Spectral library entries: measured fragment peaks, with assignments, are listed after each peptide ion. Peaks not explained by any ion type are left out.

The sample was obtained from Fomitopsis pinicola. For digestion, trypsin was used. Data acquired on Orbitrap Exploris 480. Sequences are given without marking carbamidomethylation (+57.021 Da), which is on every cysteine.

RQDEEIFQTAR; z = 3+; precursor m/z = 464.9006
120.081 999 immonium F
175.120 264 y1
302.667 103 y5-H2O^2
347.203 147 y3
458.229 353 y4-NH3
475.263 367 y4
529.237 261 b4
622.331 455 y5
630.289 159 a5
658.283 874 b5
743.366 129 a6
771.367 329 b6
Assignment confidence: firm, 99%

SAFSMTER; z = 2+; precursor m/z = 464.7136
120.081 999 immonium F
131.081 577 a2
158.093 33 y1-NH3
159.076 194 b2
175.119 262 y1
207.113 89 internal FS-CO
231.098 38 internal TE
235.108 62 internal FS
388.183 46 y3-NH3
405.210 125 y3
536.252 224 y4
623.282 661 y5
752.337 80 y6-H2O
753.327 40 y6-NH3
770.350 431 y6
Assignment confidence: firm, 99%

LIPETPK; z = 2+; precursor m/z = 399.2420
129.102 137 y1-H2O
130.086 38 y1-NH3
147.112 86 y1
171.113 19 internal TP-CO
181.096 15 internal TP-H2O
199.108 84 internal TP
199.181 999 a2
226.155 77 y2-H2O
227.103 181 internal PE
227.176 135 b2
231.098 16 internal ET
244.166 513 y2
277.151 17 y5-H2O^2
286.158 501 y5^2
310.142 18 internal PET-H2O
327.204 54 y3-H2O
328.151 228 internal PET
345.213 233 y3
425.203 12 internal PETP
456.245 34 y4-H2O
474.256 73 y4
553.298 143 y5-H2O
571.309 759 y5
684.396 13 y6
Assignment confidence: firm, 99%